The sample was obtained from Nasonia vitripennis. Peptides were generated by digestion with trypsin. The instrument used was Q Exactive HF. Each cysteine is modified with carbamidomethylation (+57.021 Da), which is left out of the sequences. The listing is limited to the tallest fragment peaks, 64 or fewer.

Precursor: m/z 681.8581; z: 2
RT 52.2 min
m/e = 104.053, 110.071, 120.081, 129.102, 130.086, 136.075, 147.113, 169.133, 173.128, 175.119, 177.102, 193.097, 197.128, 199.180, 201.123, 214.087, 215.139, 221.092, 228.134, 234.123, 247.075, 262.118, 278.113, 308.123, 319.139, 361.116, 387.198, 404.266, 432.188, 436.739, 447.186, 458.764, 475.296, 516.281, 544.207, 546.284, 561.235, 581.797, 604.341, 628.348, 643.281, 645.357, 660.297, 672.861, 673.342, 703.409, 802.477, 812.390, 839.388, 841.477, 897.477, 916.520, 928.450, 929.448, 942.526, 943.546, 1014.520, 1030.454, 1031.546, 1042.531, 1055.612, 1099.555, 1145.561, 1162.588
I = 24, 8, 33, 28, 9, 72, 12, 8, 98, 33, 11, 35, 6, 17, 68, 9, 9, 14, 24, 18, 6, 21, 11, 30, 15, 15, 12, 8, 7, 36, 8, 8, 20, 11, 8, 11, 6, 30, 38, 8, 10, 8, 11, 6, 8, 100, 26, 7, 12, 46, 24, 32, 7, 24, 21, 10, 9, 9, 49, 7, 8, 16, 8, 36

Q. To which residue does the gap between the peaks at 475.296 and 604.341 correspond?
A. Measured gap 129.045 versus residue mass 129.043: a match to glutamate (E).

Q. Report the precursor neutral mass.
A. 1361.702 Da, where the mass equals 2 times (m/z − 1.00728).

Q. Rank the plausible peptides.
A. SLMDNVVEATKR - 99%

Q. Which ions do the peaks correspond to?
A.
703.41,y6
173.13,a2
201.12,b2
1031.55,y9
604.34,y5
1162.59,y10
175.12,y1
916.52,y8
581.80,y10++
802.48,y7
104.05,immonium M
475.30,y4
361.12,MDN internal
516.28,y9++
660.30,b6
643.28,b6-NH3
1014.52,y9-NH3
447.19,b4
544.21,b5-NH3
1145.56,y10-NH3
458.76,y8++
673.34,precursor-NH3++
247.08,MD internal
561.24,b5

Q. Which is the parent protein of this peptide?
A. Phosphoglycerate kinase (A0A7M7LML8), residues 405 to 416.